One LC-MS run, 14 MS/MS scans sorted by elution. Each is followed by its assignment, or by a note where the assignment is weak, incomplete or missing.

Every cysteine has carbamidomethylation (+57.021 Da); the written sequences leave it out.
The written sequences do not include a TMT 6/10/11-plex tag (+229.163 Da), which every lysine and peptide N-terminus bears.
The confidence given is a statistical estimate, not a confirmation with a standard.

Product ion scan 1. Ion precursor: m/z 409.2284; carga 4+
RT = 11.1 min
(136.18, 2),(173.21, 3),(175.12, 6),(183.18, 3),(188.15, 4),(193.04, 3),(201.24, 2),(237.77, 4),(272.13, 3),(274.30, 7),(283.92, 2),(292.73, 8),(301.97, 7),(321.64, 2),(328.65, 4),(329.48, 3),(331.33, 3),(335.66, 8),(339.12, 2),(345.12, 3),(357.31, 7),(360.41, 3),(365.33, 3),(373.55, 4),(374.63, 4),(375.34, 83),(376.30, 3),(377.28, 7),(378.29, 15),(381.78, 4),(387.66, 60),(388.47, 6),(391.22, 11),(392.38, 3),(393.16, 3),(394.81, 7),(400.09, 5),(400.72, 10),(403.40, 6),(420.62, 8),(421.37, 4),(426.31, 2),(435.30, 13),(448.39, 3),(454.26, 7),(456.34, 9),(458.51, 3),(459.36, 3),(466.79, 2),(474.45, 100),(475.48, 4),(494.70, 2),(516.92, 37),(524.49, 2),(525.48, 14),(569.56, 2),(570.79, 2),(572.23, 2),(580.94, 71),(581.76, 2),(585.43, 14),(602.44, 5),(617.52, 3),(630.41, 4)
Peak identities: 175.12 = y1 +R; 274.30 = y2 +V; 375.34 = y3 +T; 474.45 = y4 +V; 602.44 = y5 +Q; 435.30 = b6++; 516.92 = b7++ +Y; 580.94 = b8++ +Q; 387.66 = b8+++; 420.62 = b9+++ +V; 456.34 = y4-H2O; 585.43 = y5-NH3; 136.18 = Imm-Y; 376.30 = y3 isotope; 475.48 = y4 isotope
Interpretation: RTHSGTYQVTVR
How sure: very likely
Lower-ranked matches: none found

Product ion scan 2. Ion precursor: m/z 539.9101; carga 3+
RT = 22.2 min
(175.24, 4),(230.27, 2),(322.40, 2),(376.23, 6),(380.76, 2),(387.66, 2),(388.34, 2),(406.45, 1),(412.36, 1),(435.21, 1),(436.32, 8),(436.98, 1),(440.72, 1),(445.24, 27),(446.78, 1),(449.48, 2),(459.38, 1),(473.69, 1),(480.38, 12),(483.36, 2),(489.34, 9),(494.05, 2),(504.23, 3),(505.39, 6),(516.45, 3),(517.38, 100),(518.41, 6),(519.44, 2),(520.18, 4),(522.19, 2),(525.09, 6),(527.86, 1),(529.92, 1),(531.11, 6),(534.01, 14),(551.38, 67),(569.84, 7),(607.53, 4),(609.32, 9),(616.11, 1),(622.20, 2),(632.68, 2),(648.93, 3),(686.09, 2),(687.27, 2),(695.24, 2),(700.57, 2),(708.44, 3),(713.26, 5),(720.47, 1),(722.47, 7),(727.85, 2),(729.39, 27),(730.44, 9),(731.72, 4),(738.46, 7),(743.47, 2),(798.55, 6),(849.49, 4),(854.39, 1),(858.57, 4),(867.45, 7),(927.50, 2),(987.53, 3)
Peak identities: 175.24 = y1 +R; 322.40 = y2 +F; 480.38 = y4 +GT; 609.32 = y5 +E; 738.46 = y6 +E; 445.24 = y7++ +E(+21.98); 551.38 = y9++ +PD; 388.34 = b2 +TG; 517.38 = b3 +E; 729.39 = b5 +PD; 505.39 = b7++ +E(+21.98)E; 569.84 = b8++ +E; 648.93 = b10++ +GT; 722.47 = b11++ +F; 489.34 = a3; 534.01 = prec-H2O+++; 518.41 = b3 isotope; 730.44 = b5 isotope
Interpretation: TGEPDEEEGTFR with a sodium ion in place of a proton (+21.982 Da) (unlocalised)
How sure: very likely
Lower-ranked matches: none found

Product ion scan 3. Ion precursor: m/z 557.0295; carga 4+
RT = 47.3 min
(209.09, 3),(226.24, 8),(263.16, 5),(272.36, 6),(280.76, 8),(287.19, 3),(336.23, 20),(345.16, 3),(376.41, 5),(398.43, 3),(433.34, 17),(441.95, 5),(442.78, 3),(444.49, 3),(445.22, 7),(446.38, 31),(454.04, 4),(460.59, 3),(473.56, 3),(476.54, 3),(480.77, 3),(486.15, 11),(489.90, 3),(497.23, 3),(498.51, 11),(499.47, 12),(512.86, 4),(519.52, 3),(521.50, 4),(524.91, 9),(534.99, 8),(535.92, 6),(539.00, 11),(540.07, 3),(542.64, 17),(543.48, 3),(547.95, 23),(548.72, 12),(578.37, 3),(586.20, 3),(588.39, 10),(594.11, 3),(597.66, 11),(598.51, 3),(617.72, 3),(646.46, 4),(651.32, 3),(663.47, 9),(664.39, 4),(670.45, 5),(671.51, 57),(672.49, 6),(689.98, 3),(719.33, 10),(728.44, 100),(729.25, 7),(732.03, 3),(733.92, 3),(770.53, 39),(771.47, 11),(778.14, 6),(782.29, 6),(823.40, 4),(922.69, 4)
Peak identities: no ion series assigned
Interpretation: unknown

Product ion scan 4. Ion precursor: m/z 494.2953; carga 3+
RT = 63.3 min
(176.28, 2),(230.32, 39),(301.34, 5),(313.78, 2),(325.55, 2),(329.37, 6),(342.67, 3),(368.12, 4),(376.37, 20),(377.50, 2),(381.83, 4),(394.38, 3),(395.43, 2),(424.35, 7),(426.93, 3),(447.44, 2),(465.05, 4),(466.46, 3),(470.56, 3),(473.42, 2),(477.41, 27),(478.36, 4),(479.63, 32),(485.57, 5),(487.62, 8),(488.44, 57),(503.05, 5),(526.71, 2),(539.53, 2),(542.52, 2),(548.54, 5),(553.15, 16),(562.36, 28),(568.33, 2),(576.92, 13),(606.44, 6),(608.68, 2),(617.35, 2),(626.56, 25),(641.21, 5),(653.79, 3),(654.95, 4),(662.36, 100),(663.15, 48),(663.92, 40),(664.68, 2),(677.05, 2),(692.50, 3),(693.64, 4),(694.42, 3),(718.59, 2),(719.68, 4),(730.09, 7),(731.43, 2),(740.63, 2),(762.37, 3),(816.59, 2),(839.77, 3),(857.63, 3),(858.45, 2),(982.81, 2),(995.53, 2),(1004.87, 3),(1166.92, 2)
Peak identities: no ion series assigned
Interpretation: unidentified

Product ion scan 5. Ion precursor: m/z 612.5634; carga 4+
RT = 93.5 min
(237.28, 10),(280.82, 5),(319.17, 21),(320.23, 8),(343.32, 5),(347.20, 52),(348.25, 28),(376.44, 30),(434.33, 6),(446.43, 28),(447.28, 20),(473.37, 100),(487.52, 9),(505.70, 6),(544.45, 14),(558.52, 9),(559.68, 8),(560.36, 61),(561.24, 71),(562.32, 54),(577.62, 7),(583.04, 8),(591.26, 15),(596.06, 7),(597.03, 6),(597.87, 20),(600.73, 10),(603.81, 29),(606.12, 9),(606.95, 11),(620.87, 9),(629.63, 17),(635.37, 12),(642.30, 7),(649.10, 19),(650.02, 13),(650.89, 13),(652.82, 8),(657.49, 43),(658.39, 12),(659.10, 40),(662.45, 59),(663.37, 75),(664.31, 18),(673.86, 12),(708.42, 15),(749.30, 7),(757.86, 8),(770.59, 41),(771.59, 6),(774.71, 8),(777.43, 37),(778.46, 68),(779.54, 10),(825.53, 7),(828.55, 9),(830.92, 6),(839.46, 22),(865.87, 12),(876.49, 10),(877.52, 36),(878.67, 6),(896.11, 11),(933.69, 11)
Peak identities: 376.44 = y1 +K; 473.37 = y2 +P; 237.28 = y2++; 560.36 = y3 +S; 280.82 = y3++; 774.71 = y5 +TI; 708.42 = y11++; 757.86 = y12++ +V; 839.46 = y13++ +Y; 896.11 = y14++ +L; 487.52 = b2 +QE; 544.45 = b3 +G; 657.49 = b4 +I; 770.59 = b5 +L; 933.69 = b6 +Y; 828.55 = b13-H2O++; 658.39 = b4 isotope; 771.59 = b5 isotope
Interpretation: QEGILYVDDASSQTISPK with a calcium ion in place of two protons (+37.947 Da); the site is not settled
How sure: very likely
Lower-ranked matches: none found

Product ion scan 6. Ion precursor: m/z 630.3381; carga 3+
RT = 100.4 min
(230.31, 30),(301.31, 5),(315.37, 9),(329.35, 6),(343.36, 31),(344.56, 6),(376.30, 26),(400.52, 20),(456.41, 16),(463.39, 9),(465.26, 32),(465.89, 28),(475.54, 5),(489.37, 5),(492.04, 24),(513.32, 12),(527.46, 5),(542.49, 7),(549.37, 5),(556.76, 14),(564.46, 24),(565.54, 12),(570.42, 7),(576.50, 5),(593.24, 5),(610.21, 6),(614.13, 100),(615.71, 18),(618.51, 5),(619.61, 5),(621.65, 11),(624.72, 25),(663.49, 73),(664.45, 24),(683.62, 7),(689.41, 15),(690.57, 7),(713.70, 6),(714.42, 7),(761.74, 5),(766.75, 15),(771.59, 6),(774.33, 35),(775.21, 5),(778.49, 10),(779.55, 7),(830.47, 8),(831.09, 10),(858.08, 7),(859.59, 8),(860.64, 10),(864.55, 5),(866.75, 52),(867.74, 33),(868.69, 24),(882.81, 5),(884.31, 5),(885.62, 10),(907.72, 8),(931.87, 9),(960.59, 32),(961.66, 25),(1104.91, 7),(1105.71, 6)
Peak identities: 376.30 = y1 +K; 463.39 = y2 +S; 564.46 = y3 +T; 663.49 = y4 +V; 465.26 = y6++ +ED(+21.98); 615.71 = y9++ +GQD; 774.33 = y12++ +GIF; 343.36 = b1 +I; 513.32 = b3 +GI; 960.59 = b7; 614.13 = b9++ +ED(+21.98); 456.41 = y6-H2O++; 315.37 = a1; 624.72 = prec-H2O+++; 565.54 = y3 isotope; 664.45 = y4 isotope
Interpretation: IGIFGQDEDVTSK with a sodium ion in place of a proton (+21.982 Da) (unlocalised)
How sure: very likely
Lower-ranked matches: none found

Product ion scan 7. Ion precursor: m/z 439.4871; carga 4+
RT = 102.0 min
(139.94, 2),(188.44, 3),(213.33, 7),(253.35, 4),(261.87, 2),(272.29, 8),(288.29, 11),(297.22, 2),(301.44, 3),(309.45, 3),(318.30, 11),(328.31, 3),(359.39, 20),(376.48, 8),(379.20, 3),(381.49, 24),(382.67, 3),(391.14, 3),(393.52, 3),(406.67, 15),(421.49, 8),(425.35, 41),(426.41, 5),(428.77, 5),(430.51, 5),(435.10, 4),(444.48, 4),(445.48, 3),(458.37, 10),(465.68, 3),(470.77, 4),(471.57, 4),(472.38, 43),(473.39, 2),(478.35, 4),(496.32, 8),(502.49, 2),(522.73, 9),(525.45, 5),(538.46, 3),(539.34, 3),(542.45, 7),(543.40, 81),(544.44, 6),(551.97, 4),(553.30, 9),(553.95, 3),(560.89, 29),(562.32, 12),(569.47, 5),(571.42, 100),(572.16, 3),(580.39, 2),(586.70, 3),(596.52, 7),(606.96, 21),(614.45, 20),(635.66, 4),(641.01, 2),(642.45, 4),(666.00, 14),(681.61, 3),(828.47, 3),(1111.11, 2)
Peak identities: 288.29 = y2 +LR; 425.35 = y3 +H; 538.46 = y4 +L; 318.30 = y5++ +P; 458.37 = y7++ +LE(+37.95); 522.73 = y8++ +E; 571.42 = y9++ +P; 381.49 = y9+++; 606.96 = y10++ +A; 642.45 = y11++ +A; 359.39 = b1 +E; 472.38 = b2 +I; 543.40 = b3 +A; 272.29 = b3++; 614.45 = b4 +A; 560.89 = b8++; 666.00 = b10++ +PL; 562.32 = y9-H2O++; 525.45 = b3-H2O; 596.52 = b4-H2O; 426.41 = y3 isotope; 473.39 = b2 isotope; 544.44 = b3 isotope
Interpretation: EIAAPELEPLHLR plus a calcium ion in place of two protons (+37.947 Da), site not determined
How sure: very likely
Lower-ranked matches: none found

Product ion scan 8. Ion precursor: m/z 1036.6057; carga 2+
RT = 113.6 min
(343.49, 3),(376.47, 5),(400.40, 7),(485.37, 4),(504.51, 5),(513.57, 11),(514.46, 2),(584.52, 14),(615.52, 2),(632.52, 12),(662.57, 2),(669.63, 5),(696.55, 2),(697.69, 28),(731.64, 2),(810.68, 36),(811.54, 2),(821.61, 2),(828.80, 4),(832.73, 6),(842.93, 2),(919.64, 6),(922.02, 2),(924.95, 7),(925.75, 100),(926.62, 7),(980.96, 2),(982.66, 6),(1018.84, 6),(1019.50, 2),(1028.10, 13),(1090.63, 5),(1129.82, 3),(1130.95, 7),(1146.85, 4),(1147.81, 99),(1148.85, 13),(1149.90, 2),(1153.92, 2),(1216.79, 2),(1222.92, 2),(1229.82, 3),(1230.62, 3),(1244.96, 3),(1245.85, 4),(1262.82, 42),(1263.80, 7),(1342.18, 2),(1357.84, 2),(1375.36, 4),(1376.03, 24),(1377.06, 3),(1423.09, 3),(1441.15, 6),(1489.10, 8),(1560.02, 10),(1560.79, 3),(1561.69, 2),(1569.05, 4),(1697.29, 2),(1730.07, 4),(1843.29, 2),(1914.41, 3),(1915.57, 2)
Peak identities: 376.47 = y1 +K; 504.51 = y2 +Q; 632.52 = y3 +Q; 731.64 = y4 +V; 832.73 = y5 +T; 919.64 = y6 +S; 1090.63 = y8 +GN; 1147.81 = y9 +G; 1262.82 = y10 +N(+0.98); 1376.03 = y11 +L; 1489.10 = y12 +I; 1560.02 = y13 +A; 1730.07 = y15 +GI; 343.49 = b1 +L; 400.40 = b2 +G; 513.57 = b3 +I; 584.52 = b4 +A; 697.69 = b5 +I; 810.68 = b6 +L; 925.75 = b7 +N(+0.98); 982.66 = b8 +G; 1153.92 = b10 +GN; 1441.15 = b13 +STV; 1569.05 = b14 +Q; 1697.29 = b15 +Q; 615.52 = y3-NH3; 1129.82 = y9-H2O; 1245.85 = y10-NH3; 1357.84 = y11-H2O; 1222.92 = b11-H2O; 1423.09 = b13-H2O; 669.63 = a5; 1028.10 = prec-H2O++; 514.46 = b3 isotope; 811.54 = b6 isotope; 926.62 = b7 isotope; 1148.85 = y9 isotope; 1263.80 = y10 isotope; 1377.06 = y11 isotope
Interpretation: LGIAILN(+0.98)GGNSTVQQK
How sure: near certain
Lower-ranked matches: none found

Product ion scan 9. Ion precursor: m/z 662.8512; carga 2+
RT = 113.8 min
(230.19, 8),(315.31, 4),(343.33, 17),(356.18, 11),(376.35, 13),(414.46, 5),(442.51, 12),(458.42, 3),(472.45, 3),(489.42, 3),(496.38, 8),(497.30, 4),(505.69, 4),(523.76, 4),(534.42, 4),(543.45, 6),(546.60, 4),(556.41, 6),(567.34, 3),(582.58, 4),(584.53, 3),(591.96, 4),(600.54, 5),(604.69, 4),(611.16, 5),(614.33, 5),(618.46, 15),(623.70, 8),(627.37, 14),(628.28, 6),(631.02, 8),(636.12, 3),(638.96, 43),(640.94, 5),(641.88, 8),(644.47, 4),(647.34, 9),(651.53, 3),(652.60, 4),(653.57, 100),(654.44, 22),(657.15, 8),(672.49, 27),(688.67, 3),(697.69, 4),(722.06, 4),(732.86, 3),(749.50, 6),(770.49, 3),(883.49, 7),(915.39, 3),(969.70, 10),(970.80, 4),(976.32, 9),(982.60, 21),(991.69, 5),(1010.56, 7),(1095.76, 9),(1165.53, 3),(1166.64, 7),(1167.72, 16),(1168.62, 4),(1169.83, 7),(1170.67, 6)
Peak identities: 556.41 = y5; 883.49 = y8 +TEP; 982.60 = y9 +V; 343.33 = b1 +L; 442.51 = b2 +V; 543.45 = b3 +T; 672.49 = b4 +E; 991.69 = b7 +PAE(+21.98); 315.31 = a1; 414.46 = a2; 644.47 = a4
Interpretation: LVTEPAEIMA with a sodium ion in place of a proton (+21.982 Da) (unlocalised)
How sure: very likely
Lower-ranked matches: none found

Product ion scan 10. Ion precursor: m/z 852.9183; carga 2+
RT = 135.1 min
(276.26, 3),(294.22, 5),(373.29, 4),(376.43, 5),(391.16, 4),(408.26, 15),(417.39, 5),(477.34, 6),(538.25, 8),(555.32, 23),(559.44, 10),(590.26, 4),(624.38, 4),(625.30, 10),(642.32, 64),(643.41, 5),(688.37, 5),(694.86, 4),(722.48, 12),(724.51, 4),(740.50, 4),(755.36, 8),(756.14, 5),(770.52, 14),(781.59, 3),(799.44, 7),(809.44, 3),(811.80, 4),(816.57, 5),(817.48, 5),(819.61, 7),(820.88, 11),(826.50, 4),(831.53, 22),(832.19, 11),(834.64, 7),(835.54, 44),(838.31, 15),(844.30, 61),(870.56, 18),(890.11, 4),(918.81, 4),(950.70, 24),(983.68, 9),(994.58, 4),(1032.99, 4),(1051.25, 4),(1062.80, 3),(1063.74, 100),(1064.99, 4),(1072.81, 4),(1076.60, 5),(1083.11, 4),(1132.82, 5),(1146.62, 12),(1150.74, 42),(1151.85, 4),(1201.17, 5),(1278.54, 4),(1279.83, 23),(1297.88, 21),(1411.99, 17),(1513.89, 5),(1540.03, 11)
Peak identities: 294.22 = y2 +QM(+15.99); 408.26 = y3 +N; 555.32 = y4 +F; 642.32 = y5 +S; 755.36 = y6 +L; 870.56 = y7 +D; 983.68 = y8 +L; 1146.62 = y9 +Y; 559.44 = b3 +SLE; 722.48 = b4 +Y; 835.54 = b5 +L; 950.70 = b6 +D; 1063.74 = b7 +L; 1150.74 = b8 +S; 1297.88 = b9 +F; 1411.99 = b10 +N; 1540.03 = b11 +Q; 276.26 = y2-H2O; 391.16 = y3-NH3; 538.25 = y4-NH3; 624.38 = y5-H2O; 625.30 = y5-NH3; 817.48 = b5-H2O; 1132.82 = b8-H2O; 1279.83 = b9-H2O; 844.30 = prec-H2O++; 643.41 = y5 isotope; 1151.85 = b8 isotope
Interpretation: SLEYLDLSFNQM(+15.99)
How sure: near certain
Lower-ranked matches: none found

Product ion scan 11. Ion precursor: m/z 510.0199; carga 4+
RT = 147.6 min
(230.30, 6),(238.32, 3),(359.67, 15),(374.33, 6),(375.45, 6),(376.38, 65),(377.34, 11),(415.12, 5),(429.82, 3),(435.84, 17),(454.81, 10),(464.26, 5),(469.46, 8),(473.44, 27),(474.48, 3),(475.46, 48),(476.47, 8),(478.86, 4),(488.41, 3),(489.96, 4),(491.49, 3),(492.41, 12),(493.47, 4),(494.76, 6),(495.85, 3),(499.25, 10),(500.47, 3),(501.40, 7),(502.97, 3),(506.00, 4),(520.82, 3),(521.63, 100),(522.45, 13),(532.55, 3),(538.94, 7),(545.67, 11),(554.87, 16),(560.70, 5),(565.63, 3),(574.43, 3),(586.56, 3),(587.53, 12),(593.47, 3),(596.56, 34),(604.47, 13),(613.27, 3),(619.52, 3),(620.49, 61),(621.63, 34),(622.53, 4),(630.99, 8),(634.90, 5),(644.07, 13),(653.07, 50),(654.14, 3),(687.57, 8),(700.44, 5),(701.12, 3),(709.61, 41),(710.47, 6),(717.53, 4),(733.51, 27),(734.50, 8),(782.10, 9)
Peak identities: 376.38 = y1 +K; 475.46 = y2 +V; 604.47 = y3 +E; 538.94 = y7++; 596.56 = y8++ +D; 653.07 = y9++ +L; 709.61 = y10++ +L; 374.33 = b2 +GS; 620.49 = b4 +FV; 733.51 = b5 +L; 782.10 = b12++; 587.53 = y8-H2O++ or y3-NH3; 644.07 = b10++ or y9-H2O++; 377.34 = y1 isotope; 476.47 = y2 isotope
Interpretation: GSFVLLDGETFEVK plus a calcium ion in place of two protons (+37.947 Da), site not determined
How sure: very likely
Lower-ranked matches: none found

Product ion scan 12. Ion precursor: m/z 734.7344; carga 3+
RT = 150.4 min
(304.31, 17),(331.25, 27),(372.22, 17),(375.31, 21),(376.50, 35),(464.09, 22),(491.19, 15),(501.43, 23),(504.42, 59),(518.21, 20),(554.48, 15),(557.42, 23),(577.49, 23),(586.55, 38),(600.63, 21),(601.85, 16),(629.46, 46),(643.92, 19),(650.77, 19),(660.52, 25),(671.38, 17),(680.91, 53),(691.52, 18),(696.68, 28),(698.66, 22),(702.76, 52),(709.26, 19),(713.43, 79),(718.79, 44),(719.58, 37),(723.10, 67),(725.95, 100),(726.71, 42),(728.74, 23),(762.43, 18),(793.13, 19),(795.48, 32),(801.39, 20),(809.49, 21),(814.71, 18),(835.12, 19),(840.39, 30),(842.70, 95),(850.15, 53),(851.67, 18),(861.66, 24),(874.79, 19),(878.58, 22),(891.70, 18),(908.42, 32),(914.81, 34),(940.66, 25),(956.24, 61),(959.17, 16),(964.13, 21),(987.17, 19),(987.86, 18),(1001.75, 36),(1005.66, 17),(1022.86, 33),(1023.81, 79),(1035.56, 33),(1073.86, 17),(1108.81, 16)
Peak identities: 375.31 = y3 +TVR; 504.42 = y4 +E; 680.91 = y11++; 851.67 = y14++ +VLE; 331.25 = b1 +T; 501.43 = b3 +VA; 600.63 = b4 +V; 713.43 = b5 +L; 842.70 = b6 +E; 554.48 = b8++ +HQ; 660.52 = b10++ +LV; 850.15 = b13++ +EVE(+21.98); 914.81 = b14++ +E; 1005.66 = b16-H2O++
Interpretation: TVAVLEHQLVEVEETVR plus a sodium ion in place of a proton (+21.982 Da), site not determined
How sure: very likely
Lower-ranked matches: none found

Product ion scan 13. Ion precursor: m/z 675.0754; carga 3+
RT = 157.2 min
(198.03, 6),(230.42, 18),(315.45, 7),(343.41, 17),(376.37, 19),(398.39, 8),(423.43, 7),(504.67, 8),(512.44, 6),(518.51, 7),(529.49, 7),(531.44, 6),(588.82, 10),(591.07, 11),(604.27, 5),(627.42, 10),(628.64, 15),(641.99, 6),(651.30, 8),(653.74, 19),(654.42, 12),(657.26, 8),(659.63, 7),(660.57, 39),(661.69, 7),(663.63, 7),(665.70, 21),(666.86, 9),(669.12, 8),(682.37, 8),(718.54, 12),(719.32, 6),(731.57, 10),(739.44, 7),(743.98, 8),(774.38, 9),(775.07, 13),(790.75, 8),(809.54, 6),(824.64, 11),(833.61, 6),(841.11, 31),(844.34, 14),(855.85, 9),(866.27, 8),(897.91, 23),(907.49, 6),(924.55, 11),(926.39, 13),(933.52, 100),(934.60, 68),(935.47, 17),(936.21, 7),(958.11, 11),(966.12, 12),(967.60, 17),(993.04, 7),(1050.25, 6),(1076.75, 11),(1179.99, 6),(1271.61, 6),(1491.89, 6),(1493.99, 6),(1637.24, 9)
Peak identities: no ion series assigned
Interpretation: unidentified

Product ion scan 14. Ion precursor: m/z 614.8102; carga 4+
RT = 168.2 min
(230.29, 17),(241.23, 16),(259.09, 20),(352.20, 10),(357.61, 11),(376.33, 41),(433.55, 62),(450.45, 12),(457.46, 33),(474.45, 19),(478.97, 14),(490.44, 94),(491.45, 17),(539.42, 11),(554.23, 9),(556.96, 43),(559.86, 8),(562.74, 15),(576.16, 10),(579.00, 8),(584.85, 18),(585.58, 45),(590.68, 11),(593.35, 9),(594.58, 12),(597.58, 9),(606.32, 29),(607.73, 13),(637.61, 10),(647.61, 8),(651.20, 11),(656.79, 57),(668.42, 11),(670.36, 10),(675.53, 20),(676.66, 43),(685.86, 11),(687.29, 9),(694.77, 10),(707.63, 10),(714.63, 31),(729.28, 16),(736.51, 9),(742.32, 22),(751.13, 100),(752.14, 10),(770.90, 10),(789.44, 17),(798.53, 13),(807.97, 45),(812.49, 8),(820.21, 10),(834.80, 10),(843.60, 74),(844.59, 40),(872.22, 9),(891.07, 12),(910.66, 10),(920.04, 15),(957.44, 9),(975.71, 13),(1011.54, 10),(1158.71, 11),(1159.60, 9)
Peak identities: 376.33 = y1 +K; 433.55 = y2 +G; 490.44 = y3 +G; 676.66 = y5 +GE; 789.44 = y6 +L; 593.35 = y9++ +TE(+37.95)Q; 707.63 = y11++ +DL; 751.13 = y12++ +S; 872.22 = y14++ +EI; 457.46 = b2 +NL; 585.58 = b3 +Q; 714.63 = b4 +E; 843.60 = b5 +E; 1158.71 = b8 +ISD; 687.29 = b10++ +LT; 834.80 = b12++ +E(+37.95)Q; 891.07 = b13++ +L; 910.66 = b14-H2O++; 491.45 = y3 isotope; 844.59 = b5 isotope; 1159.60 = b8 isotope
Interpretation: NLQEEISDLTEQLGEGGK + a calcium ion in place of two protons (+37.947 Da) (site open)
How sure: very likely
Lower-ranked matches: none found

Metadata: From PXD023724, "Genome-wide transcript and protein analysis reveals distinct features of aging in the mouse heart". Species sampled: Mus musculus. Experimental condition: strain: Diversity Outbred; material: heart; mixed in run: 10 mice of ages 6, 12 and 18 months, both sexes. The peptides result from digestion with trypsin. MS/MS on Orbitrap Fusion, fragmentation by CID. Fragment masses are of low resolution, good to about 0.5 m/z.